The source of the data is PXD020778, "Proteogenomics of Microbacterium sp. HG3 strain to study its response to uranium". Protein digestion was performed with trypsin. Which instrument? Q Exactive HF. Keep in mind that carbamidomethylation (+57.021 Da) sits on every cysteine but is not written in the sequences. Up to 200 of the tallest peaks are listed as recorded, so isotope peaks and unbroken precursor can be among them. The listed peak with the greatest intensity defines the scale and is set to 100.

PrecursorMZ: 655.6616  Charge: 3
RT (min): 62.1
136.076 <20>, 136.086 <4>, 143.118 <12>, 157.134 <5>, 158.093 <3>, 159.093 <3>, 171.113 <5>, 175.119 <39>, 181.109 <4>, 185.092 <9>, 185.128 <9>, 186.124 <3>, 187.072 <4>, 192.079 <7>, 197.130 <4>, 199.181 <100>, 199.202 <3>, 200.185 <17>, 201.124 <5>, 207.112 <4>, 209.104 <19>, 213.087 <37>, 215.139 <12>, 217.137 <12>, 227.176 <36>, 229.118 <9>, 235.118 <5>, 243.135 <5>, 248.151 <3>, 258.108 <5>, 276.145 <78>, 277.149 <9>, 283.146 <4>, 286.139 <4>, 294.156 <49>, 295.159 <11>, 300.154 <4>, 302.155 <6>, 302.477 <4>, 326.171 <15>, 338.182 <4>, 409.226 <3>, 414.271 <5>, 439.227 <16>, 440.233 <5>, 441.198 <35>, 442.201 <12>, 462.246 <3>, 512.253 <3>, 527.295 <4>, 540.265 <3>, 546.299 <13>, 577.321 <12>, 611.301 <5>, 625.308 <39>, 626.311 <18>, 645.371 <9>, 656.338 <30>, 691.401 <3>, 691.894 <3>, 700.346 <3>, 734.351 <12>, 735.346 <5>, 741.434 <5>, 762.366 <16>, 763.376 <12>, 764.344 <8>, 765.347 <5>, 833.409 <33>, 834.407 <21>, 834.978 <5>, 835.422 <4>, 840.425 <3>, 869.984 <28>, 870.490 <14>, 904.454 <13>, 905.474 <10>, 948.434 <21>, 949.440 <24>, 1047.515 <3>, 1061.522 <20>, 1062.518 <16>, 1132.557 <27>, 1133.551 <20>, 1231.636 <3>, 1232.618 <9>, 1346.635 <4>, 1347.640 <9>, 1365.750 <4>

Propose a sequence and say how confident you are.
{"GVHPDLDVALDAHWTYR": 0.99}

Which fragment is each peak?
- 136.076: Y immonium
- 143.118: int. VA-CO
- 157.134: int. AL-CO
- 158.093: y1-NH3
- 159.093: W immonium
- 171.113: int. VA
- 175.119: y1
- 181.109: int. AH-CO
- 185.092: int. PD-CO
- 185.128: int. AL
- 187.072: int. DA
- 201.124: int. DL-CO
- 209.104: int. AH
- 213.087: int. PD
- 229.118: int. DL
- 235.118: int. HP
- 276.145: b3-H2O
- 277.149: b3-H2O iso1
- 286.139: int. DVA
- 294.156: b3
- 295.159: b3 iso1
- 300.154: int. ALD
- 326.171: int. PDL
- 338.182: y2
- 439.227: y3
- 440.233: y3 iso1
- 441.198: int. PDLD
- 442.201: int. PDLD iso1
- 540.265: int. PDLDV
- 611.301: int. PDLDVA
- 625.308: y4
- 626.311: y4 iso1
- 734.351: b7
- 762.366: y5
- 763.376: y5 iso1
- 833.409: b8
- 834.407: b8 iso1
- 904.454: b9
- 948.434: y7
- 949.440: y7 iso1
- 1061.522: y8
- 1062.518: y8 iso1
- 1132.557: b11
- 1133.551: b11 iso1
- 1231.636: y10
- 1346.635: y11

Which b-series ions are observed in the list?
b3, b7, b8, b9 and b11.

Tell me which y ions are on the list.
y1, y2, y3, y4, y5, y7, y8, y10 and y11.

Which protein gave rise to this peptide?
Mandelate racemase/muconate lactonizing enzyme family protein (NMQ05_06040, A0ACD4B9G3, Microbacterium maritypicum), residues 201 to 217; number of other genes with the same peptide: 1.